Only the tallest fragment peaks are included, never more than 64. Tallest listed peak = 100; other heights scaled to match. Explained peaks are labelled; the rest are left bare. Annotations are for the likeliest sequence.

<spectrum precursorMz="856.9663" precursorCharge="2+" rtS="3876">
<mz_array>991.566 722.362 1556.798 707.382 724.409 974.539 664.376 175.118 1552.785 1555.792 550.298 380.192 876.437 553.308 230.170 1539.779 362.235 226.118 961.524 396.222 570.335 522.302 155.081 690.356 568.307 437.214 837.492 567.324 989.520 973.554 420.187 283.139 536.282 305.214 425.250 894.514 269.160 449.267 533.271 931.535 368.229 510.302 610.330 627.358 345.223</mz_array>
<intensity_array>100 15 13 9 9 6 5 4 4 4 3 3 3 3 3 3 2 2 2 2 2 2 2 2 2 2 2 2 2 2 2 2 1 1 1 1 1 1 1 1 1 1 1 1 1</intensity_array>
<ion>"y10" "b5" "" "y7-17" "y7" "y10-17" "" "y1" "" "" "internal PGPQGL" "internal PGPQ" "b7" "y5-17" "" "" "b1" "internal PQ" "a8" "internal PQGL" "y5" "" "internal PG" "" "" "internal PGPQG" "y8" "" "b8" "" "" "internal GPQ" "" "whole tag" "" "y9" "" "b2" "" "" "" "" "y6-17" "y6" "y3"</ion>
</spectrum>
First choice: [+304.2071]-GSTGDPGLPGPQGLR
Probability: 99%
Mods: a TMTpro tag on the N-terminus
Formula: C67[13C]7H122N20[15N]2O24
Calculated monoisotopic mass: 1711.9178 Da
Intensity explained: 78%
Bond coverage: 10 of 14
Protein's organism: Mus musculus
Precursor neutral mass: 1711.918 Da
Residues whose order the peaks leave open: T3-D5, P11-Q12, G13-L14

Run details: The sample analysed here came from Mus musculus. Sample details: material: chondrocytes; extract: total protein (unenriched); fraction: 09. The proteins were cleaved with trypsin. The instrument used was Orbitrap Fusion Lumos.